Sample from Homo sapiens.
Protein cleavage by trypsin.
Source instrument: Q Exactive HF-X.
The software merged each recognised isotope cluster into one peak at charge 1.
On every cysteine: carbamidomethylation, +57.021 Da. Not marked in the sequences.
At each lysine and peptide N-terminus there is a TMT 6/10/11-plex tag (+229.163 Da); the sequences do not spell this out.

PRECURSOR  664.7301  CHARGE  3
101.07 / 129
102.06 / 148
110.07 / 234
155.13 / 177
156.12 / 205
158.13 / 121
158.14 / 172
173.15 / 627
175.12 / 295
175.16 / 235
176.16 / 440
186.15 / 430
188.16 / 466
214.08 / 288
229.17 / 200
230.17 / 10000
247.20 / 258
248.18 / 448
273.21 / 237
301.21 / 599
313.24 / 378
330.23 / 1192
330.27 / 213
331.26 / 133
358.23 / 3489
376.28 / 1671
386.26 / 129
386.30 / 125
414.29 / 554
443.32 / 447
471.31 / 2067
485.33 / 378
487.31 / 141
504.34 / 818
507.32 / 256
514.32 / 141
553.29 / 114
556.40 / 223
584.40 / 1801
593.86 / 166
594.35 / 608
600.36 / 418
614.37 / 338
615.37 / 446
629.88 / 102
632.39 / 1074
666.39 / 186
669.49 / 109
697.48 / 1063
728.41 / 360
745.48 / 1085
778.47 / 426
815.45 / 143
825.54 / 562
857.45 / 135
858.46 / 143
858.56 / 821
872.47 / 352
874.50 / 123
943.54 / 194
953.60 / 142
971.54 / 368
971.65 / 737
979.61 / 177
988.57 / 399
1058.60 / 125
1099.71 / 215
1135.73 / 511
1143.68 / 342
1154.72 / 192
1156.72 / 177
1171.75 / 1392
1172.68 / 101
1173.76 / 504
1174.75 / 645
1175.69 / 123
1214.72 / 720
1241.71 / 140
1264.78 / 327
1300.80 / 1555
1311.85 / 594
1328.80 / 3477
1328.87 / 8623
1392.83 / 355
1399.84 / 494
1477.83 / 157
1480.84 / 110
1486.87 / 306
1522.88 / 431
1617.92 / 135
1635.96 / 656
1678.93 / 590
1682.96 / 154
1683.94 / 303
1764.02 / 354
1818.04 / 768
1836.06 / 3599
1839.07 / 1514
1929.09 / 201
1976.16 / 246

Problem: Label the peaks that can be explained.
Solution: 376.28 is y1+ | 507.32 is y2+ | 594.35 is y3+ | 778.47 is y5+ | 1135.73 is y6+ | 1264.78 is y7+ | 1392.83 is y8+ | 358.23 is b1+ | 471.31 is b2+ | 600.36 is b3+ | 728.41 is b4+ | 857.45 is b5+ | 1214.72 is b6+ | 1617.92 is y10-NH3+ | 330.23 is a1+ | 443.32 is a2+ | 101.07 is imm(Q) | 102.06 is imm(E) | 230.17 is tag ion | 858.46 is b5+ M+1

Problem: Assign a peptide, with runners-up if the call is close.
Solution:
1. QIEQEKLASMK	99%

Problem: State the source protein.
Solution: Serine/arginine repetitive matrix protein 1 (SRRM1, Q8IYB3), residues 135 to 145.

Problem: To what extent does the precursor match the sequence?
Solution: The calculated value is m/z 664.7304, and the resulting error is -0.5 ppm.

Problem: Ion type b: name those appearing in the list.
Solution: b1, b2, b3, b4, b5 and b6.